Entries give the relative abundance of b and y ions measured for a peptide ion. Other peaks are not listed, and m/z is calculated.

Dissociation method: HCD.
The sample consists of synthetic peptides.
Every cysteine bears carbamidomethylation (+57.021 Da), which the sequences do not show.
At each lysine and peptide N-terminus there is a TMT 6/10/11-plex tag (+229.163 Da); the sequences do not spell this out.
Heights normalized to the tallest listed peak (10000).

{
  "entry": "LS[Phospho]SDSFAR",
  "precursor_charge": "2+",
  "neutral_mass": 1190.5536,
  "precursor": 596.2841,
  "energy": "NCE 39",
  "moz": [175.12,246.16,343.25,393.22,480.26,595.28,682.32,712.31,799.34],
  "y": [8398,1000,2500,600,10000,500,1100,600,300],
  "assignment": ["y1","y2","b1","y3","y4","y5","y6","b4","b5"]
}

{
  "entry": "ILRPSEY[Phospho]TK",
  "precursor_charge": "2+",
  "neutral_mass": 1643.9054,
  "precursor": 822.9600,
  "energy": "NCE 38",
  "moz": [343.25,376.28,456.34,517.24,595.29,612.44,651.84,720.35,925.57,1033.48,1269.64],
  "y": [5298,10000,2600,900,1500,9902,2500,2100,1801,8301,900],
  "assignment": ["b1","y1","b2","y6(2+)","y7(2+)","b3","y8(2+)","y3","b6","y6","b8"]
}

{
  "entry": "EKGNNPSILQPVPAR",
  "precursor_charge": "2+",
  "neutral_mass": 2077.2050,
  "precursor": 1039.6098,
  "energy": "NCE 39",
  "moz": [175.12,343.21,359.21,442.28,539.33,593.34,649.88,667.39,706.42,716.47,770.45,773.49,780.47,860.51,887.54,893.56,980.59,1001.58,1077.64,1098.63,1185.66,1191.68,1298.75,1305.73,1362.75,1411.83,1539.89,1720.01],
  "y": [6699,5698,3201,600,5698,10000,3101,700,2200,2400,1200,700,2000,900,2700,800,500,6401,4399,900,2400,1200,1500,600,1300,1100,900,500],
  "assignment": ["y1","y3","b1","y4","y5","b7(2+)","b8(2+)","y6","b9(2+)","b2","b10(2+)","b3","y7","y14(2+)","b4","y8","y9","b5","y10","b6","b7","y11","b8","y12","y13","b9","b10","y14"]
}

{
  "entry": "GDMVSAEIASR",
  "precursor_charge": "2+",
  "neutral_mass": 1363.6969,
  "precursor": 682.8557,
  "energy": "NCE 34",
  "moz": [175.12,402.22,446.27,533.26,632.33,719.36,733.38,790.40,919.44,963.49,1032.52,1103.56],
  "y": [5000,8335,6665,1666,3333,1666,3333,3333,10000,5000,1666,1666],
  "assignment": ["y1","b2","y4","b3","b4","b5","y7","b6","b7","y9","b8","b9"]
}